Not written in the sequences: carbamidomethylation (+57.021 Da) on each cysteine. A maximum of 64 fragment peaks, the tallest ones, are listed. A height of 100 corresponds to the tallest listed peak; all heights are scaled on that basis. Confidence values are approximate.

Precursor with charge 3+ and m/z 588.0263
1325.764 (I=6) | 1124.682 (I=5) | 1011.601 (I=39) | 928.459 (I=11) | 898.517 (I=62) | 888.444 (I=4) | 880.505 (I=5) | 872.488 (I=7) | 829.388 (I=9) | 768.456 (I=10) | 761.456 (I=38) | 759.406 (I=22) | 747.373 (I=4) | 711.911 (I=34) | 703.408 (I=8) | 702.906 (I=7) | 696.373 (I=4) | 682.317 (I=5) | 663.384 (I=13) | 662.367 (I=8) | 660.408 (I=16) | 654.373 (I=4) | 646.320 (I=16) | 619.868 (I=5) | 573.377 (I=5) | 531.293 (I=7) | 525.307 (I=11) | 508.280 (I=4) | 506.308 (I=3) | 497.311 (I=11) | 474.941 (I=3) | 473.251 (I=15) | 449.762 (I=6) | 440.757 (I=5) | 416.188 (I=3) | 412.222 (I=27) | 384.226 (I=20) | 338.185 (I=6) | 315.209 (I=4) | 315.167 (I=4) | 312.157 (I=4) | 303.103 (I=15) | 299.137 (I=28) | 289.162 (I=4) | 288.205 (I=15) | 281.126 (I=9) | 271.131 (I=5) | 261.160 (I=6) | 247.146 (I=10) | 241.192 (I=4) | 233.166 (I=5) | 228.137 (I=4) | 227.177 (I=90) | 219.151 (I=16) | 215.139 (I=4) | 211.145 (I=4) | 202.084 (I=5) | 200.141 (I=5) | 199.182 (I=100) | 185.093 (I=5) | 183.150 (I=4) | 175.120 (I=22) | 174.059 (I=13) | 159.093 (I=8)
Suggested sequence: ILLPSNILHTSTAILR - high, 99%
PTMs: none
Molecular formula: C80H140N22O22
Monoisotopic mass: 1761.0513 Da
Precursor error: +3.3 ppm
Intensity explained: 71%
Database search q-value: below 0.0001
Source protein: phosphoinositide 5-phosphatase (A0A8R2HQL2)
Protein's organism: Bombyx mori
Explained peaks:
ion	m/z
y1	175.120
int(LP-CO)	183.150
int(PS)	185.093
a2	199.182
int(NI-CO)	200.141
int(SN)	202.084
int(LP)	211.145
b2	227.177
int(NI)	228.137
int(PSN-H2O)	281.126
y2	288.205
int(PSN)	299.137
int(SNI)	315.167
int(LPSN)	412.222
y8-H2O++	440.757
y8++	449.762
y13+++	474.941
y9++	506.308
int(PSNIL)	525.307
y5	573.377
y11++	619.868
y12-H2O++	654.373
y6	660.408
int(PSNILH)	662.367
y12++	663.384
y13-H2O++	702.906
y13-H2O++ M+1	703.408
y13++	711.911
y7	761.456
y14++	768.456
y8-H2O	880.505
y8	898.517
y9	1011.601
y10	1124.682
y12	1325.764

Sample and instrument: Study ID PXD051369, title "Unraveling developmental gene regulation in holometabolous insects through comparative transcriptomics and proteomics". The sample originates from Bombyx mori. Sample conditions: material: whole animal; time: egg, freshly laid (white); stage: egg. enzyme=trypsin. Fragmentation by HCD; spectra measured on Orbitrap Exploris 480.